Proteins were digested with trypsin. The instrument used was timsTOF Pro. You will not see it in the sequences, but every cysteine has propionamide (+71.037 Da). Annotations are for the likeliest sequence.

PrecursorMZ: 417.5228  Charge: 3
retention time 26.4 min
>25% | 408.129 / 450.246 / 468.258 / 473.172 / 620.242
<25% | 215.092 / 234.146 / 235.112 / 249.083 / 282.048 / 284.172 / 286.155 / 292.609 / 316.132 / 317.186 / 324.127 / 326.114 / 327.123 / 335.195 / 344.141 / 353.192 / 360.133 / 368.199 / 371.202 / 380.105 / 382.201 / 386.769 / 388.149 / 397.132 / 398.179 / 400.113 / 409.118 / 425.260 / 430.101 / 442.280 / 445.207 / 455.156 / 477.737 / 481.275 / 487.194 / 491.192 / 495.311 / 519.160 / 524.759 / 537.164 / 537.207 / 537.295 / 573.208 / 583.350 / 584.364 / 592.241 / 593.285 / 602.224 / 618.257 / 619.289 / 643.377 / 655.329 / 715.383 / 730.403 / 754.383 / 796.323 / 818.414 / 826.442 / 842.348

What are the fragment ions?
468.258 y(4)
450.246 y(4)-H2O
408.129 b(3)
620.242 b(5)-CH4SO
473.172 b(4)-CH4SO
371.202 y(3)
537.207 internal MEEF
234.146 y(2)
284.172 y(5)++
353.192 y(3)-H2O
477.737 y(8)-H2O++
537.164 b(4)
519.160 b(4)-H2O

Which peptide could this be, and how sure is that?
- M[Oxidation]MEEFVPHSK, 0.85
- MM[Oxidation]EEFVPHSK, 0.15

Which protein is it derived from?
Nck-associated protein 1 (NCKAP1, Q9Y2A7), residues 192 to 201.

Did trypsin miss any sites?
No missed cleavages.